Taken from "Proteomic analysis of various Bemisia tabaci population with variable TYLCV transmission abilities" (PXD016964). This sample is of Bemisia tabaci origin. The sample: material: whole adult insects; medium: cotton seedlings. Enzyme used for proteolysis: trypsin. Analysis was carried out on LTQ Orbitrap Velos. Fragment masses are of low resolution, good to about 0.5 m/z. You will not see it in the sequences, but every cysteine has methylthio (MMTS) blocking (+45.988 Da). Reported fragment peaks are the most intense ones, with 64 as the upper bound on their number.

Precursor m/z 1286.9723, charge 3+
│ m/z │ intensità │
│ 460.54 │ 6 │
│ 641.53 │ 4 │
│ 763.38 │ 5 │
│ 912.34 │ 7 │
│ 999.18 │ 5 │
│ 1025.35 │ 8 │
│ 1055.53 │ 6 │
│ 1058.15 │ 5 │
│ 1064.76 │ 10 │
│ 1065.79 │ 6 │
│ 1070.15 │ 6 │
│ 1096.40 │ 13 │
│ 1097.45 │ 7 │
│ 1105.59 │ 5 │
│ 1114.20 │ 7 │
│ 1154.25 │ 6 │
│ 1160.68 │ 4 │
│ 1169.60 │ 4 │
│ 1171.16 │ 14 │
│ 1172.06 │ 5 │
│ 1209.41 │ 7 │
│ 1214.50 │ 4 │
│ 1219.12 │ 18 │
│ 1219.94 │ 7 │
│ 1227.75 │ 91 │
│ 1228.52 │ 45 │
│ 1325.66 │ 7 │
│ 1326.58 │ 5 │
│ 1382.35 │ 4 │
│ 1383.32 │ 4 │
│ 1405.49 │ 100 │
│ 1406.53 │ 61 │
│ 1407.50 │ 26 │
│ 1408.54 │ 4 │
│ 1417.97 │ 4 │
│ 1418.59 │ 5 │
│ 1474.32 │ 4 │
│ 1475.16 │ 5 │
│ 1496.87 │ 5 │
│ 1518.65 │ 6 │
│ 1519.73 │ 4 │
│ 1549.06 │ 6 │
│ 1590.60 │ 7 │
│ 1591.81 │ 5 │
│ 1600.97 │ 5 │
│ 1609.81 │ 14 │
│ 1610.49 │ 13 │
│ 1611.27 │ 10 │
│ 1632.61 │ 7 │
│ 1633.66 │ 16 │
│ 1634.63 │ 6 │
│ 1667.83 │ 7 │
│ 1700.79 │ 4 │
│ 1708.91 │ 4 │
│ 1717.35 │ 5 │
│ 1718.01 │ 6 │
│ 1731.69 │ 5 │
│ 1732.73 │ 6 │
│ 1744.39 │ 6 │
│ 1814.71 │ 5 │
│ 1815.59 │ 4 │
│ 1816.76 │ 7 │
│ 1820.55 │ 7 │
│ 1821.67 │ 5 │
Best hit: ILVVTDPEFDHQPVTEGSYVNIPVIALCSTDSPTR - 0.99
PTMs: only the fixed ones
Molecular formula: C170H268N42O56S2
Precursor error: +2.5 ppm
Cleavages seen: 12 of 34
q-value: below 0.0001
Organism: Bemisia tabaci
Neutral mass: 3857.895 Da
Residues the ladder does not order: V3-D6, P7-V14, T15-Y19, P23-V24, S29-R35
Peak labels: y13 1405.49, b22^2 1227.75, y13 iso1 1406.53, b30-H2O^2 1633.66, y29^2 1609.81, b21^2 1171.16, y10 1096.40, b19^2 1064.76, y9 1025.35, y8 912.34, y10 iso1 1097.45, y15 1632.61, b24^2 1325.66, b14 1590.60, y33^2 1816.76, y11 1209.41, y14 1518.65, y16 iso1 1732.73, y7 763.38, y16 1731.69, y14 iso1 1519.73, b27^2 1474.32, b25^2 1382.35